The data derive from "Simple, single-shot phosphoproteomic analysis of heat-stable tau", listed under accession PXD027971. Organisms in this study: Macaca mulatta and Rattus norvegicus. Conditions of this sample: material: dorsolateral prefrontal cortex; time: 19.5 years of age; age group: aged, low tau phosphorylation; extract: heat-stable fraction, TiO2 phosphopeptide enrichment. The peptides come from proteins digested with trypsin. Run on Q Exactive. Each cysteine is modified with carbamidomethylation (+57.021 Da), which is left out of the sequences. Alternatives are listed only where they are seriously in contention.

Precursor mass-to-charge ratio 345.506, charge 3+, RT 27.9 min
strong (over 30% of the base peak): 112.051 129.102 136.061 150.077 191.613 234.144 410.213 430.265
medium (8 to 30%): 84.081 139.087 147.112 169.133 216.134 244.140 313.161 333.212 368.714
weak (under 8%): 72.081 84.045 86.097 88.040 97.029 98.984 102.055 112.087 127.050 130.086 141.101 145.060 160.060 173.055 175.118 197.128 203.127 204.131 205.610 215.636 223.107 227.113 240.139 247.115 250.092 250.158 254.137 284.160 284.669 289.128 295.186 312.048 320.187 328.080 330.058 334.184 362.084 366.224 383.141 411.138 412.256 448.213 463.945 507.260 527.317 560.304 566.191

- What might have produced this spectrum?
  SRS[Phospho]PPPVSK
Confidence in the match: very strong, 99%
Other possibilities: none

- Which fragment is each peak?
  y1-H2O 129.10
y4 430.27
b4-H3PO4 410.21
y2 234.14
imm. K-NH3 84.08
b2 244.14
y1 147.11
b3-H3PO4 313.16
y2-H2O 216.13
y3 333.21
PVS internal 284.16
b3 411.14
y5 527.32
y1-NH3 130.09
y4²⁺ 215.64
imm. V 72.08
b2-NH3 227.11
b4-H3PO4²⁺ 205.61
y4-H2O 412.26
b5-H3PO4²⁺ 254.14
imm. R-NH3 112.09
a3 383.14